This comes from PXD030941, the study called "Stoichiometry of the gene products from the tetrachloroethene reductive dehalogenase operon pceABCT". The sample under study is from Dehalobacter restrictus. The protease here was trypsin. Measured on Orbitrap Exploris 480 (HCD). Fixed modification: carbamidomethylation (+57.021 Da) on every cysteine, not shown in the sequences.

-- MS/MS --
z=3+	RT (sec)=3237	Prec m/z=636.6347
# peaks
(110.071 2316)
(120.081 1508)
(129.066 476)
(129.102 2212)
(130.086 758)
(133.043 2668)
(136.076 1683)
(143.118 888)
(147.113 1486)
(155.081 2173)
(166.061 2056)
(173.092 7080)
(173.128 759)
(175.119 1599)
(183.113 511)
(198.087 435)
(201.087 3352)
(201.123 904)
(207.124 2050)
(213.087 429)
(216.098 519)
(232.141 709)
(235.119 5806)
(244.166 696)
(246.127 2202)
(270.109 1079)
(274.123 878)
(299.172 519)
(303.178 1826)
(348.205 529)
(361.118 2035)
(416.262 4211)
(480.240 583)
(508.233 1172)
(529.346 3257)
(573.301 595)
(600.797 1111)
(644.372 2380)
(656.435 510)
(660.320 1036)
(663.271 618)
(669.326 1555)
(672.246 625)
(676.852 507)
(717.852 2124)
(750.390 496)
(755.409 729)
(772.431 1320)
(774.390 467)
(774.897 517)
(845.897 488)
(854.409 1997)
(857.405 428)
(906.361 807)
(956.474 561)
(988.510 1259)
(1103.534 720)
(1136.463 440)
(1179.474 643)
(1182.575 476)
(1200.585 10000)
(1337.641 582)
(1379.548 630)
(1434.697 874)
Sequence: AECLPHPDTDQDILAGR 0.99
Calculated monoisotopic mass: 1906.8843 Da
Precursor mass error: -1.1 ppm
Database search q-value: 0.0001
Protein: Proline--tRNA ligase (proS, A0A857DHM5)
Location: 237-253
Neutral mass: 1906.882 Da
Residues the ladder does not order: A1-E2, T9-D10
Marked peaks: 1200.585 y11, 173.092 a2, 235.119 int(PH), 416.262 y4, 201.087 b2, 529.346 y5, 133.043 Imm-C(cam), 644.372 y6, 110.071 Imm-H, 246.127 int(CL-28), 717.852 y13^2, 207.124 int(PH-28), 361.118 b3, 854.409 y15^2, 303.178 y3, 175.119 y1, 669.326 y12^2, 772.431 y7, 988.510 y9, 508.233 int(CLPH), 600.797 y11^2, 660.320 y12-18^2, 274.123 int(CL), 1434.697 y13, 755.409 y7-17, 1103.534 y10, 232.141 y2, 1379.548 b12, 672.246 int(PDTDQD), 663.271 int(PHPDTD), 1337.641 y12, 348.205 int(LPH), 774.897 y14^2 13C, 845.897 y15-17^2, 129.066 int(AG), 1182.575 y11-18, 774.390 y14^2, 1136.463 b10, 213.087 int(PD)